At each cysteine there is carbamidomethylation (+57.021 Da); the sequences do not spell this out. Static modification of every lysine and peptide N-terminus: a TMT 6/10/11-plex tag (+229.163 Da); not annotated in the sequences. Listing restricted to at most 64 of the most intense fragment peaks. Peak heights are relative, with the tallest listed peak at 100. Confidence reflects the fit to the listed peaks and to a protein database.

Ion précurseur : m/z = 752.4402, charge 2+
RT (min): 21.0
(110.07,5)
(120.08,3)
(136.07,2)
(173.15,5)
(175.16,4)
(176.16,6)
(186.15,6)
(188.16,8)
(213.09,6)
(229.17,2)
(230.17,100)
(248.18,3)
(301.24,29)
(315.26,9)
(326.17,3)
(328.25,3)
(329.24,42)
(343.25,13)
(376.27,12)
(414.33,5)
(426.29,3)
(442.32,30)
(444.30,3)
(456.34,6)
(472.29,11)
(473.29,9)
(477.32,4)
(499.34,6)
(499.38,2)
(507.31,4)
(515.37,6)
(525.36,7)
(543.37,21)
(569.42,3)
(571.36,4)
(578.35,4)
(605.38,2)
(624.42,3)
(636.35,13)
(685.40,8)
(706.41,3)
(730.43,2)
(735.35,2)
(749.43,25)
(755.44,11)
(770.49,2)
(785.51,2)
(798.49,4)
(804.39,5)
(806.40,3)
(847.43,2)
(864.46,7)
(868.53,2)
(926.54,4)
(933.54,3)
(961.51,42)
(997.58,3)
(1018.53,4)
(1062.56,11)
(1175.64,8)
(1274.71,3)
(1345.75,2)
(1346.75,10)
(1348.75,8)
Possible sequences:
1. VLTPDLYN[Ammonia-loss]K | 75%
2. other | 25%
Observed mass: 1502.866 Da
Annotated peaks: tag ion 230.17, y6 961.51, b1 329.24, b2 442.32, a1 301.24, y4 749.43, b3 543.37, y3 636.35, y1 376.27, b5 755.44, y7 1062.56, y2 473.29, y8 1175.64, y5 864.46, b3-H2O 525.36, internal PD 213.09, a3 515.37, a2 414.33, internal PDL 326.17, Imm-Y 136.07, b6 868.53, y5-NH3 847.43

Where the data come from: Digested with trypsin. Precursor fragmentation: HCD.